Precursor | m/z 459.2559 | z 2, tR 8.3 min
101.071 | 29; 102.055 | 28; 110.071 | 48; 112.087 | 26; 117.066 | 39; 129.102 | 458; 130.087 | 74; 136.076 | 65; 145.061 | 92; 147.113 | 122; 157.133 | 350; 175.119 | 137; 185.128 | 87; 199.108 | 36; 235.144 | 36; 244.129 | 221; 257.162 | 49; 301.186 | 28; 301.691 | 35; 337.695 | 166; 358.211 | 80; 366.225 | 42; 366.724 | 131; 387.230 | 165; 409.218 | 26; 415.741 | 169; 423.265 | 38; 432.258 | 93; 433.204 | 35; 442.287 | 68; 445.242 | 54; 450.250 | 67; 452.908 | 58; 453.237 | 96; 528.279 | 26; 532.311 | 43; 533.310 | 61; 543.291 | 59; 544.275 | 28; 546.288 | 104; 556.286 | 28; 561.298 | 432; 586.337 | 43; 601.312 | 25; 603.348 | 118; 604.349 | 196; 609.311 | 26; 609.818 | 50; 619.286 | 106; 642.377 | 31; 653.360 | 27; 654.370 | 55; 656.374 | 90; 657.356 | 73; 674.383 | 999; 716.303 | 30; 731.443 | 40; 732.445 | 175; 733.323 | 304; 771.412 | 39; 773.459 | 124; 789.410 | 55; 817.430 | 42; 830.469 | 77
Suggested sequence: SGVLEREK (0.99)
Calculated monoisotopic mass: 916.4978 Da | Precursor error: -0.6 ppm | Matched intensity: 54% | Cleavages seen: 6 of 7 | From protein: Carbamoyl phosphate synthase large chain (carB, B2URJ1) | Residues: 105-112 | Organism: Akkermansia muciniphila | Residues whose order the peaks leave open: R6-E7
Marked peaks:
immonium E 102.06
immonium R-17 112.09
a2 117.07
y1-18 129.10
y1-17 130.09
b2 145.06
y1 147.11
b3 244.13
y5(2+) 337.70
y6(2+) 387.23
y7(2+) 415.74
y3 432.26
precursor-18(2+) 450.25
int LERE 528.28
y4-18 543.29
y4-17 544.28
y4 561.30
y5-18 656.37
y5-17 657.36
y5 674.38
y6 773.46
y7 830.47

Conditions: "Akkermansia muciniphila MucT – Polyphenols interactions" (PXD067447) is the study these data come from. Sample species: Akkermansia muciniphila ATCC BAA-835. Recorded for this sample: strain: MucT (ATCC BAA-835); material: cells; medium: basal medium; treatment: vehicle control; time: 21 h. Peptides were generated by digestion with trypsin. Measured on Orbitrap Exploris 480 (HCD).